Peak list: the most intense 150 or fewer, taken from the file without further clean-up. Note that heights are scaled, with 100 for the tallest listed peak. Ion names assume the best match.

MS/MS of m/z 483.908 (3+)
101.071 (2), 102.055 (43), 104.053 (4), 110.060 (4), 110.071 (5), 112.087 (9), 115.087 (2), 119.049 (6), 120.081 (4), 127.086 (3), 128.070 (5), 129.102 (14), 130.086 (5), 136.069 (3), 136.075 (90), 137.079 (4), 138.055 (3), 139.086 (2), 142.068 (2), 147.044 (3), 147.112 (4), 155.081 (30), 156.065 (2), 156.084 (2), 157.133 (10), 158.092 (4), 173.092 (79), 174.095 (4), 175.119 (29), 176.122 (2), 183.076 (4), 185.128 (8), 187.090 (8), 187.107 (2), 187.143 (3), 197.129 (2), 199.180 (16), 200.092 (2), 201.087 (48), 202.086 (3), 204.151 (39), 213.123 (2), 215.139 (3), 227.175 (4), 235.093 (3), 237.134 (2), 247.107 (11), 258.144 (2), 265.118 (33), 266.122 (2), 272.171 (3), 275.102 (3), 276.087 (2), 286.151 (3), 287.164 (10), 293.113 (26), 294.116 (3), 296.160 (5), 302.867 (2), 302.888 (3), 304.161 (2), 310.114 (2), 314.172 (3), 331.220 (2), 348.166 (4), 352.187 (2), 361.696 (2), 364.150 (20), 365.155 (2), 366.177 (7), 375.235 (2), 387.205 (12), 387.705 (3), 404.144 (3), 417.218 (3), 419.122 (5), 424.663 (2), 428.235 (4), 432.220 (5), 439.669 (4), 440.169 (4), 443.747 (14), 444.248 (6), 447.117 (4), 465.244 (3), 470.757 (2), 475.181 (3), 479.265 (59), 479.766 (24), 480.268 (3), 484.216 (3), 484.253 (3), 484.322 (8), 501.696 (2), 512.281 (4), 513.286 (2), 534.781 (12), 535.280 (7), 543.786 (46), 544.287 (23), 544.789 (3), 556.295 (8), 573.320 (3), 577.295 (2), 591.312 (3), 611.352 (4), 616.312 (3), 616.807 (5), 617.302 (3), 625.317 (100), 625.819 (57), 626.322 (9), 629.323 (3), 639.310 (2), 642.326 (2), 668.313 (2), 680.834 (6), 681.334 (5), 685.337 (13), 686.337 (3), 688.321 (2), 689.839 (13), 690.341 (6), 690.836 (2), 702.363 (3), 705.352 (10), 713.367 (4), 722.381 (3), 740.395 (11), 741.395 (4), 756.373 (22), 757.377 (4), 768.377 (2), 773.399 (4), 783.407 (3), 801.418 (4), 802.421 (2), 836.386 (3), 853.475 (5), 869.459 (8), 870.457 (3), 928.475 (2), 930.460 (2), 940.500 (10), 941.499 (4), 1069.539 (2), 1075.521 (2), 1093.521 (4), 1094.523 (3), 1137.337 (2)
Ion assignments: y1 +R 175.119 | y2 +R 331.220 | y4 +QN 573.320 | y4²⁺ 287.164 | y5 +E 702.363 | y6 +A 773.399 | y6²⁺ 387.205 | y7²⁺ +L 443.747 | y8²⁺ +A 479.265 | y9²⁺ +E 543.786 | y10²⁺ +Y 625.317 | y11²⁺ +E 689.839 | b2 +AE 201.087 | b3 +Y 364.150 | y1-NH3 158.092 | y3-NH3 428.235 | y4-NH3 556.295 | y5-NH3 685.337 | y6-NH3 756.373 | y7-NH3 869.459 | y8-NH3 940.500 | y9-NH3 1069.539 | y9-H2O²⁺ 534.781 | y10-H2O²⁺ 616.312 | y10-NH3²⁺ 616.807 | y11-H2O²⁺ 680.834 | b2-H2O 183.076 | b4-H2O 475.181 | a2 173.092 | AL-CO internal 157.133 | AL internal 185.128 | EY-CO internal 265.118 | EY-H2O internal 275.102 | EY internal 293.113 | EAL-H2O internal 296.160 | EAL internal 314.172 | Q immonium 101.071 | E immonium 102.055 | R-NH3 immonium 112.087 | Y immonium 136.075 | Y immonium 13C 137.079 | a2 13C 174.095 | y1 13C 176.122 | EY-CO internal 13C 266.122 | EY internal 13C 294.116 | b3 13C 365.155 | y6²⁺ 13C 387.705 | y7²⁺ 13C 444.248 | y8²⁺ 13C 479.766 | y8²⁺ 13C2 480.268 | y9-H2O²⁺ 13C 535.280 | y9²⁺ 13C 544.287 | y9²⁺ 13C2 544.789 | y10²⁺ 13C 625.819 | y10²⁺ 13C2 626.322 | y11-H2O²⁺ 13C 681.334 | y5-NH3 13C 686.337 | y11²⁺ 13C 690.341 | y11²⁺ 13C2 690.836 | y6-NH3 13C 757.377 | y7-NH3 13C 870.457 | y8-NH3 13C 941.499
Candidates, best first:
1. AEYEALAEQNRR (confidence 99%)
Formula: C60H96N20O22
Cleavages seen: 10 of 11
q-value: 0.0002
Order taken from the database: Q9-N10

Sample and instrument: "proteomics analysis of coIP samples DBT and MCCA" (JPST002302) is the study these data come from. Source species: Mus musculus. Experimental condition: genotype: wild type; treatment: IgG control pull-down. The peptides come from proteins digested with trypsin. MS instrument: Q Exactive | fragmentation: HCD.